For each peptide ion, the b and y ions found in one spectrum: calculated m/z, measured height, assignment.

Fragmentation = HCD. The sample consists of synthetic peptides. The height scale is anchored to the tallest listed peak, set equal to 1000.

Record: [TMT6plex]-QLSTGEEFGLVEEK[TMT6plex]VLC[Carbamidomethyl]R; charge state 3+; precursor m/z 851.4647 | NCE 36
  120.081:517 imm. F
  175.119:650 y1
  335.150:183 y2
  358.229:1000 b1
  448.234:183 y3
  452.784:300 y5 2+
  471.313:500 b2
  517.305:317 y6 2+
  547.302:183 y4
  558.345:350 b3
  581.826:117 y7 2+
  631.360:167 y8 2+
  659.393:233 b4
  687.902:100 y9 2+
  716.414:417 b5
  789.947:283 y11 2+
  845.457:800 b6
  854.469:117 y12 2+
  904.560:150 y5
  918.990:50 y13 2+
  947.501:200 y14 2+
  974.499:717 b7
  998.025:133 y15 2+
  1003.546:200 b14 2+
  1033.603:200 y6
  1041.541:333 y16 2+
  1053.080:150 b15 2+
  1098.083:300 y17 2+
  1109.622:83 b16 2+
  1121.568:183 b8
  1162.645:617 y7
  1178.589:533 b9
  1189.638:300 b17 2+
  1261.714:283 y8
  1291.673:167 b10
  1374.798:83 y9
  1390.742:83 b11
  1431.819:217 y10
  1519.784:50 b12
  1648.827:67 b13
  1707.930:50 y12

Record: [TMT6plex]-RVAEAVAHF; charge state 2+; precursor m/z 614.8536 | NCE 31
  166.086:10 y1
  303.145:410 y2
  343.213:20 b4 2+
  374.182:100 y3
  378.732:20 b5 2+
  386.271:30 b1
  428.266:130 b6 2+
  463.785:320 b7 2+
  532.314:370 b8 2+
  544.288:30 y5
  556.377:20 b3
  685.419:100 b4
  756.457:130 b5
  843.436:10 y8
  855.525:280 b6
  926.562:1000 b7
  1063.621:10 b8

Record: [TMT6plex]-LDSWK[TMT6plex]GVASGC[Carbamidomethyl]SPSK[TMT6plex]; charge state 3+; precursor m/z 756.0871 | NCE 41
  280.684:50 y3 2+
  324.200:10 y4 2+
  343.254:250 b1
  376.276:420 y1
  458.281:900 b2
  463.308:190 y2
  544.829:220 b5 2+
  545.313:340 b3
  560.361:1000 y3
  573.340:470 b6 2+
  622.874:360 b7 2+
  647.393:400 y4
  658.392:230 b8 2+
  701.908:120 b9 2+
  730.419:190 b10 2+
  731.393:200 b4
  768.434:80 y11 2+
  807.423:120 y5
  810.434:140 b11 2+
  853.950:80 b12 2+
  861.474:80 y12 2+
  864.445:280 y6
  904.990:200 y13 2+
  945.993:20 b14 2+
  951.477:350 y7
  962.504:100 y14 2+
  1022.514:400 y8
  1121.582:70 y9
  1145.672:80 b6
  1178.604:310 y10
  1244.740:80 b7
  1315.777:50 b8

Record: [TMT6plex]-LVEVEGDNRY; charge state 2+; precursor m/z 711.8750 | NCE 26
  182.081:20 y1
  343.254:170 b1
  442.323:100 b2
  452.225:810 y3
  571.365:130 b3
  621.338:220 b9 2+
  624.274:150 y5
  670.434:110 b4
  753.316:50 y6
  799.476:240 b5
  852.385:120 y7
  856.498:40 b6
  971.525:1000 b7
  981.427:130 y8
  1080.496:230 y9
  1085.568:30 b8

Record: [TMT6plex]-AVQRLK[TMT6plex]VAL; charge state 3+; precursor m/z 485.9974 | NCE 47
  132.102:130 y1
  203.139:120 y2
  301.207:840 b1
  302.207:80 y3
  342.721:120 b4 2+
  400.276:1000 b2
  528.334:330 b3
  528.858:40 y7 2+
  578.392:70 y8 2+
  659.465:190 y4
  772.549:100 y5
  797.519:280 b5